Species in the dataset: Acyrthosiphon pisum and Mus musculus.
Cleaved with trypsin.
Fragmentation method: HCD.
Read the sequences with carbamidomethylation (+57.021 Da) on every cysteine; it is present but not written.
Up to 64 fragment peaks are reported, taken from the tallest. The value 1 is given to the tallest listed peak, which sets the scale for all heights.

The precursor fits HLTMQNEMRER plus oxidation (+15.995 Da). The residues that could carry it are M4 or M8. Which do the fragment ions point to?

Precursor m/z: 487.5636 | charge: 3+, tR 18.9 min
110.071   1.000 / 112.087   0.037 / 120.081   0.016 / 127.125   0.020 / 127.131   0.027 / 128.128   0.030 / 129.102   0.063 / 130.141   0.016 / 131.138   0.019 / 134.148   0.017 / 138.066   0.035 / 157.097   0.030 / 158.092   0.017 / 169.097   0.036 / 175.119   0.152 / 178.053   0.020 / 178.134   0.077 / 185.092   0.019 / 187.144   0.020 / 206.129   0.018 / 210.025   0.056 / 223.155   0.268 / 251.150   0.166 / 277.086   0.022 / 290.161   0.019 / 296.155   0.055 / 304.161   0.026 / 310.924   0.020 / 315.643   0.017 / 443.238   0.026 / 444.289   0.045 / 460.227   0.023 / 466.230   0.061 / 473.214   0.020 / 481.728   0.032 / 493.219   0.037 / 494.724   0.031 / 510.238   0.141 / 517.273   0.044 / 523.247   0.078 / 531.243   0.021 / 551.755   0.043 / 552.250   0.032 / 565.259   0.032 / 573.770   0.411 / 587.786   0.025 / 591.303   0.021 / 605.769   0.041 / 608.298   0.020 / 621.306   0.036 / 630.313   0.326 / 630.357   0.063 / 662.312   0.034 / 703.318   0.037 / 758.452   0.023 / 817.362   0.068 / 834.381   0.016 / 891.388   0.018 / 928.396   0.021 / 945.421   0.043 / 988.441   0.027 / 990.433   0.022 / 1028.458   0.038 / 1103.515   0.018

Putting the modification on M4 matches y4^2+ at 296.155, y7^2+ at 481.728 and y4 at 591.303; putting it on M8 does not. The modification is placed on M4, which gives HLTM(ox)QNEMRER.

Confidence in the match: 99%
What each peak is: 175.12 y1 | 304.16 y2 | 591.30 y4 | 296.16 y4^2+ | 834.38 y6 | 481.73 y7^2+ | 605.77 y9^2+ | 662.31 y10^2+ | 251.15 b2 | 158.09 y1-17 | 443.24 y3-17 | 703.32 y5-17 | 817.36 y6-17 | 945.42 y7-17 | 473.21 y7-17^2+ | 573.77 y9-64^2+ | 630.31 y10-64^2+ | 223.16 a2 | 466.23 precursor-64^3+ | 110.07 immonium H | 112.09 immonium R-17